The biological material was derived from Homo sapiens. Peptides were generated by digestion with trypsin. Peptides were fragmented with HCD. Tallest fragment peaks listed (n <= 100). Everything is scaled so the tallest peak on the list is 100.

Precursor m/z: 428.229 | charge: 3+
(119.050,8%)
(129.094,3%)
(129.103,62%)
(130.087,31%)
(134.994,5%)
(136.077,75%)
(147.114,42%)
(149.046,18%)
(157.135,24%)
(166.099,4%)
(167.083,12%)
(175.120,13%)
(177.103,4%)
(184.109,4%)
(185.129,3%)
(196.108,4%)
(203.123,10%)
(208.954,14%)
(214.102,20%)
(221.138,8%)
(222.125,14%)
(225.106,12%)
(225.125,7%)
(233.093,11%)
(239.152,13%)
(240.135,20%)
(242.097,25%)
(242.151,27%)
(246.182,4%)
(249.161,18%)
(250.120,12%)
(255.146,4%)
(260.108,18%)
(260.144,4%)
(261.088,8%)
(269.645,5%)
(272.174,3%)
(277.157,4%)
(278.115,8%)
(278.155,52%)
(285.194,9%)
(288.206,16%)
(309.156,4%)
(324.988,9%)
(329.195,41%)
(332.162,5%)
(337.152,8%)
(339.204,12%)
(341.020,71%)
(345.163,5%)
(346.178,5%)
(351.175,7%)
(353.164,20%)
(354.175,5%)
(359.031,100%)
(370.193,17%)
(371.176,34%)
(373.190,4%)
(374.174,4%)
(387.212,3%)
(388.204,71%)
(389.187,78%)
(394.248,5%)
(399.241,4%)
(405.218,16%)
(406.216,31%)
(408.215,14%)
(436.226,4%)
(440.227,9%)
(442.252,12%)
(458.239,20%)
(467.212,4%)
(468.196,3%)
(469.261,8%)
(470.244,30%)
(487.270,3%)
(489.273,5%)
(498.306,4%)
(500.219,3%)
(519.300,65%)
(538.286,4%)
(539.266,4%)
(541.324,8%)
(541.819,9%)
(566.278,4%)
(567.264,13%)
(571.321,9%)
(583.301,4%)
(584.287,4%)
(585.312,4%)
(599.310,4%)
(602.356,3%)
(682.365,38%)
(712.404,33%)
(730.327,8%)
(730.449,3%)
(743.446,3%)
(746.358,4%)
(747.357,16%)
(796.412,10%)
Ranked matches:
1. QKMVNYIQMK [very high, 99%]
Molecular formula: C56H95N15O15S2; Matched intensity: 52%; Backbone bonds with an ion: 7 of 9; Source protein: Twinfilin-2 (TWF2, Q6IBS0); Protein's organism: Homo sapiens; Measured neutral mass: 1281.665 Da; Order not shown by the fragments: Q1-M3
Assigned peaks: y3-17 389.187, Imm-Y 136.077, b3 388.204, y4 519.300, y1-18 129.103, y2 278.155, y1 147.114, y5 682.365, b3-17 371.176, y3 406.216, y1-17 130.087, b4-17 470.244, internal IQ 242.151, b2-17 240.135, internal YI-28 249.161, internal QM 260.108, b3-18 370.193, b6-17 747.357, internal YIQ 405.218, b2-18 239.152, internal NY-28 250.120, y6 796.412, b4-18 469.261, internal NY 278.115, internal MVN 345.163, b5-17 584.287, internal YI 277.157, y2-18 260.144, internal IQM 373.190, b5-18 583.301, b4 487.270